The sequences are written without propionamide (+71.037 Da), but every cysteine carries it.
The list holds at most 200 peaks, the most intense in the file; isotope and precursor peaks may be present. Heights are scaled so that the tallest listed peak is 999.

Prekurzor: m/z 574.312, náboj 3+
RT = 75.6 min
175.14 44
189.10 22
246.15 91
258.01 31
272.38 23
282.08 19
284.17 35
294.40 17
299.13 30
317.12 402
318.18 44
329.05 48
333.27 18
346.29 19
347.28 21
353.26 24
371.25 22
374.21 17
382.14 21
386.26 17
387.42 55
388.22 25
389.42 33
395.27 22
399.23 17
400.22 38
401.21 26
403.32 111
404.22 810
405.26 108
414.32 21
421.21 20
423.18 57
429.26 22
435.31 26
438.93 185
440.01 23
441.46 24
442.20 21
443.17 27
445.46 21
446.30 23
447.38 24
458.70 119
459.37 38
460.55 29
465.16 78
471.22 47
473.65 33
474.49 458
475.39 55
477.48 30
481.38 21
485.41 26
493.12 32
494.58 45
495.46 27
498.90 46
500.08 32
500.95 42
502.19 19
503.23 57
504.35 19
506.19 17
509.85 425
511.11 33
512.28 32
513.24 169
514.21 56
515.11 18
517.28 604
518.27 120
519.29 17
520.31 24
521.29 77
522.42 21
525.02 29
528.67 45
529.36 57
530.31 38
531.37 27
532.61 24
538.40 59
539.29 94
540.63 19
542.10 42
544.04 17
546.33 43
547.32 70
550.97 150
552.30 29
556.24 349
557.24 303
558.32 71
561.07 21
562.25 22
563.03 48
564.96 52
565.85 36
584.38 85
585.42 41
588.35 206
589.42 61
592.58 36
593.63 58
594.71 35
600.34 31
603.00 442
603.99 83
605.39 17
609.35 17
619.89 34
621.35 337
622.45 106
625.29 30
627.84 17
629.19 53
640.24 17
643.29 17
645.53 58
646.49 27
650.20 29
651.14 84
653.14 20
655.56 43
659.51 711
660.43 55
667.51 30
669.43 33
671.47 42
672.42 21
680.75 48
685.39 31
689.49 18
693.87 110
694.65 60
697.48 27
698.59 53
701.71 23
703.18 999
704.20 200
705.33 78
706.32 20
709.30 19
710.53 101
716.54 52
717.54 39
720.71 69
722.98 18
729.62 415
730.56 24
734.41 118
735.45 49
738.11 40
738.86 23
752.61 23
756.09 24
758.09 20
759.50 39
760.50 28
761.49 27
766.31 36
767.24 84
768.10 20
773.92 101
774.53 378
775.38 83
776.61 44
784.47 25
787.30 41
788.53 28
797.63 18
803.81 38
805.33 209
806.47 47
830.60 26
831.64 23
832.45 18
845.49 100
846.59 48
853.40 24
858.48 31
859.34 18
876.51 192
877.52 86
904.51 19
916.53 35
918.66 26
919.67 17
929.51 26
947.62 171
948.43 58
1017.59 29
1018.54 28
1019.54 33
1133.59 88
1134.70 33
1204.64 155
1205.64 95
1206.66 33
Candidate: TSLYGVLAAAADAISAAR
Probability: 0.99
Elemental formula: C75H125N21O25
Theoretical neutral mass: 1719.9155 Da
Intensity explained: 57%
Bonds covered: 14 of 17
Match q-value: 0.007
Neutral mass: 1719.914 Da
Assigned peaks: 175.14 (y1); 246.15 (y2); 317.12 (y3); 404.22 (y4); 517.28 (y5); 588.35 (y6); 845.49 (y9); 916.53 (y10); 458.70 (y10²⁺); 550.97 (y12²⁺); 710.53 (y15²⁺); 767.24 (y16²⁺); 189.10 (b2); 621.35 (b6); 734.41 (b7); 805.33 (b8); 403.32 (b8²⁺); 876.51 (b9); 438.93 (b9²⁺); 947.62 (b10); 474.49 (b10²⁺); 509.85 (b11²⁺); 1133.59 (b12); 1204.64 (b13); 603.00 (b13²⁺); 659.51 (b14²⁺); 773.92 (b17²⁺); 693.87 (b15-H2O²⁺); 729.62 (b16-H2O²⁺); 703.18 (b15²⁺ or y7); 405.26 (y4 13C); 518.27 (y5 13C); 589.42 (y6 13C); 622.45 (b6 13C); 735.45 (b7 13C); 806.47 (b8 13C); 846.59 (y9 13C); 877.52 (b9 13C); 948.43 (b10 13C); 1134.70 (b12 13C); 1205.64 (b13 13C)

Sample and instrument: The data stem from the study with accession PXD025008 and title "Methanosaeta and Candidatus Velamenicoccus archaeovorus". Proteolytic enzyme: trypsin. Fragmentation was carried out by CID, with LTQ Orbitrap Velos as the instrument. Fragment tolerance: 0.5 m/z.